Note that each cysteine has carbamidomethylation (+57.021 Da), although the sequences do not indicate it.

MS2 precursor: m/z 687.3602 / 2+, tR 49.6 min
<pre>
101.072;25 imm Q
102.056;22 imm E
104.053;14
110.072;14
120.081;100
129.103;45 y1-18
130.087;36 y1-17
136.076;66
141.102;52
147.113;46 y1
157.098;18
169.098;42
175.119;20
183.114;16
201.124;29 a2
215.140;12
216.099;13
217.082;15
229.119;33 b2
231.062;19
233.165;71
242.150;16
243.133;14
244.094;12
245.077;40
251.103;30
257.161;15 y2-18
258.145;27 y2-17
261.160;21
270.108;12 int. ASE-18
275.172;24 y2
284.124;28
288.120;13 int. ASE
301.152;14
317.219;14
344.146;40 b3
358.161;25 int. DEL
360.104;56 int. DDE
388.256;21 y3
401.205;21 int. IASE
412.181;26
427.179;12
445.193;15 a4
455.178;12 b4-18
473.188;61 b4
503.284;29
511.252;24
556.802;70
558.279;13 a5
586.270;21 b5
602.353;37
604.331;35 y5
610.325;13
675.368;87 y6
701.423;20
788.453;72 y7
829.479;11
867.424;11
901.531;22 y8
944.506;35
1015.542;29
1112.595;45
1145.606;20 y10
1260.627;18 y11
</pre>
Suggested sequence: IDDELIASELQK - 0.90
Modified residues: none
Precursor mass error: -2.0 ppm
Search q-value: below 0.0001
Neutral mass: 1372.706 Da
Order not shown by the fragments: S8-E9
Likely also present: IFPADQVVGEAVK, 2+, precursor 686.88. Ions: 261.160 = b2 | 317.219 = y3 | 503.284 = y5 | 602.353 = y6 | 701.423 = y7 | 829.479 = y8 | 944.506 = y9 | 1015.542 = y10 | 1112.595 = y11

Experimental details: Protease used: trypsin. The technique used to fragment the peptides was HCD.